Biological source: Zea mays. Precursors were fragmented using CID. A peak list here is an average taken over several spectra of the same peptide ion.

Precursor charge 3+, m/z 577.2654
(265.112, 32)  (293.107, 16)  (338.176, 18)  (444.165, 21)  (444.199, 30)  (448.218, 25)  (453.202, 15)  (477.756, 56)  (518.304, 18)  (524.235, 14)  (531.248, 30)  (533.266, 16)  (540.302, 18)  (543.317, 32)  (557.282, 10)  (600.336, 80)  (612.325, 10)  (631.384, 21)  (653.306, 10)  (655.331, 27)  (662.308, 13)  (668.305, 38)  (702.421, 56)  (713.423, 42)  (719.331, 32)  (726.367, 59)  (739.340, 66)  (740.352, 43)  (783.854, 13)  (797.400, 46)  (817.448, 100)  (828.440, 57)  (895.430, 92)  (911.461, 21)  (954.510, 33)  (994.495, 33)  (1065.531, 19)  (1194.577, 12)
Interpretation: YENEEAVGVAHFVEH
Probability correct: 99%
Molecular formula: C77H108N20O26; Calculated monoisotopic mass: 1728.7744 Da; Residues whose order the peaks leave open: G8-V9, F12-H15
Assignments:
(265.112, 32)(a2)  (293.107, 16)(b2)  (338.176, 18)(?)  (444.165, 21)(internal NEEA)  (444.199, 30)(?)  (448.218, 25)(y8^2)  (453.202, 15)(?)  (477.756, 56)(?)  (518.304, 18)(?)  (524.235, 14)(?)  (531.248, 30)(y4)  (533.266, 16)(y10^2)  (540.302, 18)(?)  (543.317, 32)(?)  (557.282, 10)(?)  (600.336, 80)(?)  (612.325, 10)(?)  (631.384, 21)(?)  (653.306, 10)(y12-18^2)  (655.331, 27)(?)  (662.308, 13)(y12^2)  (668.305, 38)(y5)  (702.421, 56)(?)  (713.423, 42)(?)  (719.331, 32)(y13^2)  (726.367, 59)(?)  (739.340, 66)(y6)  (740.352, 43)(y6 iso1)  (783.854, 13)(y14^2)  (797.400, 46)(?)  (817.448, 100)(?)  (828.440, 57)(?)  (895.430, 92)(y8)  (911.461, 21)(?)  (954.510, 33)(?)  (994.495, 33)(y9)  (1065.531, 19)(y10)  (1194.577, 12)(y11)